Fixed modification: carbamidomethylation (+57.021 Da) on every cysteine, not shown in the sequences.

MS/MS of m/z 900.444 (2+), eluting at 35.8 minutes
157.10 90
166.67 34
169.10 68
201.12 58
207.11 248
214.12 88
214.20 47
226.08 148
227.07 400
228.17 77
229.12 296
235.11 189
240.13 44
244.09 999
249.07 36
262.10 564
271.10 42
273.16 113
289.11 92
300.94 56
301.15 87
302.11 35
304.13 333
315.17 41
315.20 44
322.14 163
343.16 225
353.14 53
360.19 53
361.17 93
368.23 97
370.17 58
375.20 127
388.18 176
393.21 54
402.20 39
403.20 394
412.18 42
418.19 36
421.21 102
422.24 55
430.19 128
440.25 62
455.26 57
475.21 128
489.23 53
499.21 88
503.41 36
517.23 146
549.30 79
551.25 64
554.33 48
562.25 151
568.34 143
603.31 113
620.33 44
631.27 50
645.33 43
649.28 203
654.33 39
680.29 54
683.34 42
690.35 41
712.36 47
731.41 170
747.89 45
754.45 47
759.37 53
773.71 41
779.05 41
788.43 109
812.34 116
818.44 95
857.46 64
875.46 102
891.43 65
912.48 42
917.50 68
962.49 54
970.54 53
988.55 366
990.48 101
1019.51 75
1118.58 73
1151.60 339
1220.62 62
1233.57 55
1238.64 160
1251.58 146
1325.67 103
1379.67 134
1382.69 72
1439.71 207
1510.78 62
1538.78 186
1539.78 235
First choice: AYSVKPAASLYSSGGVEN, probability 99%
Mods: none; Chemical formula: C79H122N20O28; Calculated monoisotopic mass: 1798.8737 Da; Bonds covered: 13 of 17; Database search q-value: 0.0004; Measured neutral mass: 1798.873 Da
Peak assignments:
internal GV 157.10
internal PA 169.10
internal SL 201.12
a2 207.11
internal GGV 214.12
internal VK 228.17
internal VE 229.12
b2 235.11
internal PAA 240.13
y2-18 244.09
y2 262.10
internal SSGG 289.11
internal SGGV 301.15
b3-18 304.13
internal SVK 315.20
b3 322.14
y3-18 343.16
y3 361.17
internal KPAA 368.23
a4 393.21
b4-18 403.20
y4 418.19
b4 421.21
internal PAASL 440.25
y5 475.21
b5 549.30
y6 562.25
internal PAASLY 603.31
y7-18 631.27
y7 649.28
b13-18^2 654.33
b14-17^2 683.34
y14^2 690.35
b8 788.43
y8 812.34
b9-18 857.46
b9 875.46
p-18^2 891.43
b10-18 970.54
b10 988.55
b11 1151.60
b12-18 1220.62
y13-18 1233.57
b12 1238.64
y13 1251.58
b13 1325.67
y14 1379.67
b14 1382.69
b15 1439.71
a16 1510.78
b16 1538.78
b16+i 1539.78

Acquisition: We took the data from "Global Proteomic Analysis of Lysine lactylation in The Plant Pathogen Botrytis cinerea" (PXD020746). Mycelia grown in YEPD, lysed in urea buffer, TCA/acetone precipitated, trypsin digested, high-pH reverse-phase fractionated, anti-lactyllysine immunoaffinity enriched; nanoLC C18 reversed-phase, Q Exactive Orbitrap data-dependent MS/MS. The sample: organism: Botrytis cinerea; strain: B05.10; material: mycelium; genotype: wild type; medium: YEPD; extract: anti-lactyllysine enriched tryptic peptides. Protease used: trypsin. The mass spectrometer used was Q Exactive HF, with HCD as the fragmentation method.